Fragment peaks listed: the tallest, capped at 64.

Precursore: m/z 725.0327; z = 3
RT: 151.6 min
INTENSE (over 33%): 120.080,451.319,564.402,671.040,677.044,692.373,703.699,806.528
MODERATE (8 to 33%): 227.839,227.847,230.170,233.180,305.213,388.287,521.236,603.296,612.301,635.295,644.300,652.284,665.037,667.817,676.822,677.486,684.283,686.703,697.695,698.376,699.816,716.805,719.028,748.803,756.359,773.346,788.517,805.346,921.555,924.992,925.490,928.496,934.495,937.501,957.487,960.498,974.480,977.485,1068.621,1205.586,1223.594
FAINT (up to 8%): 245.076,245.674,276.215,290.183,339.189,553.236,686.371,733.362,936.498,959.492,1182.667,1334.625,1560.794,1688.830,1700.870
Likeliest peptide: [TMTpro]-M[Oxidation]RS[Phospho]SENFDELLK[TMTpro]
Confidence: 90%
Close rivals: [TMTpro]-M[Oxidation]RSS[Phospho]ENFDELLK[TMTpro] (confidence 5%)
Positional isomers that this scan does not fully resolve.
PTMs: a TMTpro tag on the N-terminus, oxidation on M1, phosphorylation on S3 and a TMTpro tag on K12 | Theoretical neutral mass: 2172.0783 Da | Mass error: -0.9 ppm | Backbone bonds with an ion: 7 of 11 | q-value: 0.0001 | Protein match: Cellular retinoic acid-binding protein 1 (CRABP1, P29762) | Position in protein: 10-21 | Taxon: Homo sapiens
Assignments for the first candidate: 120.08 = F immonium, 305.21 = tag ion, 339.19 = b3-H3PO4²⁺, 451.32 = y1, 553.24 = b6²⁺, 564.40 = y2, 635.30 = b8-H3PO4²⁺, 677.49 = y3, 684.28 = b8²⁺, 692.37 = p-H3PO4³⁺, 699.82 = b9-H3PO4²⁺, 703.70 = p-CH4SO³⁺, 719.03 = p-H2O³⁺, 748.80 = b9²⁺, 756.36 = b10-H3PO4²⁺, 788.52 = y4-H2O, 805.35 = b10²⁺, 806.53 = y4, 921.56 = y5, 1068.62 = y6, 1182.67 = y7

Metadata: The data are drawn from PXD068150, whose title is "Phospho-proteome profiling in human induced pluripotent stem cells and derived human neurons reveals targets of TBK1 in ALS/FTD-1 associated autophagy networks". The origin of the sample is Homo sapiens. The sample: method: TMTpro 18-plex, Orbitrap HCD MS2. Protease: trypsin. Tandem mass spectra were obtained by HCD.